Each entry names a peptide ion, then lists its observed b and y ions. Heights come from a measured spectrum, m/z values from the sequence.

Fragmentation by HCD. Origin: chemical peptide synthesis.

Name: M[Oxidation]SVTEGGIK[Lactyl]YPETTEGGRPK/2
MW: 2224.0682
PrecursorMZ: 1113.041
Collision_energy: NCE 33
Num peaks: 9
235.075 24 b2
334.143 35 b3
514.310 13 y5
845.448 12 y8
1071.543 100 y10
1234.606 50 y11
1434.722 51 y12
1604.828 12 y14
1661.849 26 y15

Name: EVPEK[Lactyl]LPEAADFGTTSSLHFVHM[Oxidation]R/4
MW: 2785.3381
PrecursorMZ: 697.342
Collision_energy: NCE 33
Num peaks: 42
175.119 24 y1
229.118 26 b2
322.154 9 y2
326.171 2 b3
328.169 2 b5++
384.711 3 b6++
421.708 9 y6++
433.237 4 b7++
459.213 29 y3
478.250 2 y7++
521.766 6 y8++
533.277 6 b9++
558.282 19 y4
565.282 18 y9++
598.286 2 y16+++
615.806 22 y10++
655.330 30 b5
666.330 31 y11++
673.651 15 y18+++
694.841 100 y12++
705.350 29 y5
768.375 36 y13++
768.414 28 b6
822.404 53 b22+++
825.888 53 y14++
829.401 16 b15++
842.409 33 y6
853.416 6 y22+++
861.407 33 y15++
896.925 30 y16++
955.493 6 y7
961.447 6 y17++
994.509 7 b8
1009.973 50 y18++
1042.525 11 y8
1065.546 16 b9
1129.557 11 y9
1166.573 15 y20++
1230.605 9 y10
1251.610 3 b11
1388.674 8 y12
1535.742 3 y13

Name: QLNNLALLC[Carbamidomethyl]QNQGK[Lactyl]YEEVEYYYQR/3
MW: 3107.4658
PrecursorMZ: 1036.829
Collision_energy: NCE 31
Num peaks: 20
175.119 47 y1
303.178 20 y2
356.193 13 b3
466.241 45 y3
583.320 18 b5
629.304 28 y4
654.357 8 b6
767.441 15 b7
792.367 31 y5
880.525 10 b8
921.410 16 y6
1020.479 100 y7
1149.521 20 y8
1228.065 8 y18++
1278.564 14 y9
1377.147 3 y21++
1410.716 9 b12
1441.627 8 y10
1467.737 4 b13
1698.765 4 y12

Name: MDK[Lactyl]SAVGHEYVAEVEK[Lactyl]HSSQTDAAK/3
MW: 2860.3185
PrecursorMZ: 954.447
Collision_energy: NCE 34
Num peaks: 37
147.113 52 y1
218.150 34 y2
247.075 9 b2
289.187 58 y3
404.214 22 y4
447.191 64 b3
472.725 22 y9++
505.262 19 y5
534.223 17 b4
572.783 14 y10++
605.260 13 b5
633.320 22 y6
645.295 13 b11++
686.839 11 y12++
720.352 35 y7
745.335 14 b13++
807.384 81 y8
898.409 13 b8
944.443 100 y9
982.466 10 y17++
1027.451 24 b9
1050.995 19 y18++
1079.506 21 y19++
1144.559 33 y10
1164.559 11 y21++
1190.515 22 b10
1208.075 13 y22++
1273.602 28 y11
1289.583 20 b11
1360.620 20 b12
1372.670 19 y12
1489.663 22 b13
1501.713 13 y13
1572.750 22 y14
1588.731 14 b14
1671.818 13 y15
1717.774 14 b15

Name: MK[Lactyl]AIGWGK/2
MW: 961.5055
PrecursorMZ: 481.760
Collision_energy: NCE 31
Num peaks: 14
147.113 100 y1
204.134 33 y2
287.157 5 b5++
332.164 24 b2
390.214 13 y3
403.201 19 b3
416.240 11 y7++
447.235 29 y4
516.285 1 b4
560.319 24 y5
573.307 2 b5
631.356 94 y6
759.386 2 b6
831.472 27 y7

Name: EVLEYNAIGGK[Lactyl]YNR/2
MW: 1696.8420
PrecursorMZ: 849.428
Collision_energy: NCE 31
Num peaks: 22
175.119 19 y1
229.118 57 b2
289.162 8 y2
342.202 21 b3
440.238 1 y7++
452.225 9 y3
471.245 9 b4
634.308 2 b5
652.341 5 y4
705.351 1 b12++
709.363 23 y5
735.373 2 y12++
762.372 1 b13++
766.384 100 y6
819.388 4 b7
879.468 46 y7
950.505 33 y8
1046.515 4 b10
1064.548 40 y9
1227.612 38 y10
1356.654 14 y11
1469.738 8 y12